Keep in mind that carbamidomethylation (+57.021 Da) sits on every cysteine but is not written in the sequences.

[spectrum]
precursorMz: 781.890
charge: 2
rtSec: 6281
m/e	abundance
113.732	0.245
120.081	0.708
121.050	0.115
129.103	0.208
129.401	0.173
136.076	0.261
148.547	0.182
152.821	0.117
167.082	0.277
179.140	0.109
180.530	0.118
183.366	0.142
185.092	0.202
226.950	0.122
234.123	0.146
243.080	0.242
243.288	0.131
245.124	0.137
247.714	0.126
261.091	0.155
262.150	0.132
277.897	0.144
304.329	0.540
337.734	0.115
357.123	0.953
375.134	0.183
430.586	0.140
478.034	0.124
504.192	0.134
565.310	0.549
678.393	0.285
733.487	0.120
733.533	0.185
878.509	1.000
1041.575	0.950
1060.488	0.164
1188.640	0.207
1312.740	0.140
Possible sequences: {"EMNFYTVLFGVSR": "99%"}
Mods: none
Monoisotopic mass: 1561.7599 Da
Explained intensity: 59%
Backbone bonds with an ion: 7 of 12
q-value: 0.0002
Precursor neutral mass: 1561.765 Da
Interpreted peaks: imm F = 120.081, imm Y = 136.076, b2-18 = 243.080, y2-17 = 245.124, b2 = 261.091, y2 = 262.150, b3-18 = 357.123, b3 = 375.134, b4-18 = 504.192, y5 = 565.310, y6 = 678.393, y8 = 878.509, y9 = 1041.575, y10 = 1188.640

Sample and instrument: Proteins were proteolysed with trypsin. Which instrument? Q Exactive.